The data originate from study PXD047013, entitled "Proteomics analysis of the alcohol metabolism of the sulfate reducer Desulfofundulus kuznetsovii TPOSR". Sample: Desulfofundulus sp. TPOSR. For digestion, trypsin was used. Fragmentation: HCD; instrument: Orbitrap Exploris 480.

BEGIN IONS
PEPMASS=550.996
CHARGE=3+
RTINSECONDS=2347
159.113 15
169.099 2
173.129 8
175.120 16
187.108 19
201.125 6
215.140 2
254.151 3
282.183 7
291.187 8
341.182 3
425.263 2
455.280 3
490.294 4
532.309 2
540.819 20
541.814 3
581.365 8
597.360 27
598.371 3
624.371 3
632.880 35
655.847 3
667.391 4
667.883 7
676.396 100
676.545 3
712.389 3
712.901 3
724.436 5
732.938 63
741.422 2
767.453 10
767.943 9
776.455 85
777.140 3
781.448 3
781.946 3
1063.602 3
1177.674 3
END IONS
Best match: VSLSAITALVDRLHR
Assignment confidence: 99%
Mods: none
Chemical formula: C72H127N23O21
Calculated mass: 1649.9577 Da
Backbone bonds with an ion: 10 of 14
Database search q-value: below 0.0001
Observed mass: 1649.966 Da
Matched peaks:
a2: 159.113
b2-H2O: 169.099
internal SL-CO: 173.129
y1: 175.120
b2: 187.108
internal SL: 201.125
internal IT: 215.140
b3-H2O: 282.183
y4++: 291.187
y3: 425.263
y8++: 490.294
y9-NH3++: 532.309
y9++: 540.819
y4: 581.365
y10++: 597.360
y11-NH3++: 624.371
y11++: 632.880
y12-H2O++: 667.391
y12-NH3++: 667.883
y12++: 676.396
y13++: 732.938
y14-H2O++: 767.453
y14-NH3++: 767.943
y14++: 776.455
y9-NH3: 1063.602